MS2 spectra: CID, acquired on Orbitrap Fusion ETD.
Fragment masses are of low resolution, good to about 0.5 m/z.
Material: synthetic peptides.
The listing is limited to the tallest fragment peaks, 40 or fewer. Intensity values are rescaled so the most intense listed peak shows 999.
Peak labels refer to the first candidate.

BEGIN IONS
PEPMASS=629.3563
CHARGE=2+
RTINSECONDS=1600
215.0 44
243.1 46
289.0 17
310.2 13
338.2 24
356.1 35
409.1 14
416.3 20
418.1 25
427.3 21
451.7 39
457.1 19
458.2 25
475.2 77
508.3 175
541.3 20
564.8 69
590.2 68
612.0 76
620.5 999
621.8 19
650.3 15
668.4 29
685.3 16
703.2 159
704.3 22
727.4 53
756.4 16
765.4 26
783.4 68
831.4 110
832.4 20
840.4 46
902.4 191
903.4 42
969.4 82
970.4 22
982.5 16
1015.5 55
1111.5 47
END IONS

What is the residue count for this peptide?
Length: 11 residues.

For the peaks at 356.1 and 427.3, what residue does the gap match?
Gap: 71.2 | Match: alanine (A) | Residue mass: 71.0

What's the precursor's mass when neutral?
From (m/z − 1.00728) × 2 we get 1256.698 Da.

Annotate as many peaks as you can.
{"475.2": "y4", "590.2": "y5", "703.2": "y6", "831.4": "y7", "416.3": "y7^2", "902.4": "y8", "451.7": "y8^2", "1015.5": "y9", "508.3": "y9^2", "564.8": "y10^2", "243.1": "b2", "356.1": "b3", "427.3": "b4", "668.4": "b6", "783.4": "b7", "982.5": "b9", "457.1": "y4-H2O", "458.2": "y4-NH3", "338.2": "b3-H2O", "409.1": "b4-H2O", "650.3": "b6-H2O", "765.4": "b7-H2O", "215.0": "a2", "620.5": "precursor-H2O^2", "704.3": "y6 iso1", "832.4": "y7 iso1", "903.4": "y8 iso1"}

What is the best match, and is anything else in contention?
ELIAKLDQAEK, probability 99%

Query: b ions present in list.
b2, b3, b4, b6, b7 and b9.

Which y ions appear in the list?
y4, y5, y6, y7, y8, y9 and y10.

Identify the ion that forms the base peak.
The peak at m/z 620.5 is assigned to precursor-H2O^2, which represents the whole peptide after loss of water.